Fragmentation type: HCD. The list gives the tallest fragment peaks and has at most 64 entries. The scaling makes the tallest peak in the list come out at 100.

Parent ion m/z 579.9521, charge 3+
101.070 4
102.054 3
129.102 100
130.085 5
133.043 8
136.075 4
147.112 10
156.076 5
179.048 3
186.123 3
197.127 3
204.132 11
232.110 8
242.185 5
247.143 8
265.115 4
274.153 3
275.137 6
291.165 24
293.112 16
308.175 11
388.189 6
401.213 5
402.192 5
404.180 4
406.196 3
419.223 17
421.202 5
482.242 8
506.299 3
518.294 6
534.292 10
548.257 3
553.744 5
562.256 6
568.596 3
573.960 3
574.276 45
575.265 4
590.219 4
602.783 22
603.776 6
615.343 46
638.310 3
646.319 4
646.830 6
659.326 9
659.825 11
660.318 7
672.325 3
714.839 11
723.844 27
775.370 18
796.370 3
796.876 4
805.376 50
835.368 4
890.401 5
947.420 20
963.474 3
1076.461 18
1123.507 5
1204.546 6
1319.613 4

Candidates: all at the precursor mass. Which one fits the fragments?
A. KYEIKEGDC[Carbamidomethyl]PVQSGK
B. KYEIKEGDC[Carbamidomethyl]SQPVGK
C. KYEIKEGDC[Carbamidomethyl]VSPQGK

A
b and y ion matches: 26 for A, 21 for B and 21 for C.

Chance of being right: 99%
Marked peaks: y1-H2O+ 129.102 | y14++ 805.376 | y6+ 615.343 | p-NH3+++ 574.276 | y13++ 723.844 | y3+ 291.165 | y11++ 602.783 | y9+ 947.420 | y10+ 1076.461 | y7+ 775.370 | y4+ 419.223 | internal-YE 293.112 | y13-H2O++ 714.839 | y12++ iso1 659.825 | y2+ 204.132 | y6++ 308.175 | b4+ 534.292 | y1+ 147.112 | y12++ 659.326 | b8++ 482.242 | imm. C(cam) 133.043 | b11++ 660.318 | b2-NH3+ 275.137 | y11+ 1204.546 | y5+ 518.294 | b9++ 562.256 | y7++ 388.189 | y4-NH3+ 402.192 | b3+ 421.202 | y8+ 890.401 | internal-IK 242.185 | b9-NH3++ 553.744 | y1-NH3+ 130.085 | y4-H2O+ 401.213 | b9+ 1123.507 | imm. Q 101.070 | b3-NH3+ 404.180 | imm. Y 136.075 | b11+ 1319.613 | b14++ iso1 796.876 | internal-YE-CO 265.115 | y2-H2O+ 186.123 | b2-H2O+ 274.153 | b8+ 963.474 | b14++ 796.370 | internal-PV 197.127 | imm. E 102.054 | internal-YEI 406.196